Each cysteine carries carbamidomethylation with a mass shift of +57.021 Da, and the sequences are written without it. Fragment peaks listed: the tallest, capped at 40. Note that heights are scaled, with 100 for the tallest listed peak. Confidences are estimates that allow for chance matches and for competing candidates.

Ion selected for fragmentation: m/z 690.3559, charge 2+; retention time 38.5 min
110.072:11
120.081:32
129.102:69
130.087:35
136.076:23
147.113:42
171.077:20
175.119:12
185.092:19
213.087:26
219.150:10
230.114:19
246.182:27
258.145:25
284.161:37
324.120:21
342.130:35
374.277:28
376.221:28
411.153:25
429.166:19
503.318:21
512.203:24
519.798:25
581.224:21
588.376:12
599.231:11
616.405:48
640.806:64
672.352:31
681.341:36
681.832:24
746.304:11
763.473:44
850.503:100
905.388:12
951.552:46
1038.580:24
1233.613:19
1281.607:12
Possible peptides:
- (pyro)-QTESTSFLEKKV, probability 99%
Modifications: cyclisation to pyroglutamate on the N-terminus; Elemental formula: C61H98N14O22; Calculated mass: 1378.6980 Da; Precursor error: -0.6 ppm; Source protein: Proteasome subunit alpha type-6 (PSMA6, P60900); Species: Homo sapiens; Observed mass: 1378.697 Da; Stretches of unproven order: Q1-T2, K11-V12
Explained peaks: imm(F) = 120.081 | a2+ = 185.092 | b2+ = 213.087 | y2+ = 246.182 | int. EK = 258.145 | b3-H2O+ = 324.120 | b3+ = 342.130 | y3+ = 374.277 | b4-H2O+ = 411.153 | b4+ = 429.166 | y4+ = 503.318 | b5-H2O+ = 512.203 | y9++ = 519.798 | b6-H2O+ = 599.231 | y5+ = 616.405 | b7-H2O+ = 746.304 | y6+ = 763.473 | y7+ = 850.503 | y8+ = 951.552 | y9+ = 1038.580

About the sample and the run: The sample under study is from Homo sapiens. For these spectra the fragmentation method was HCD.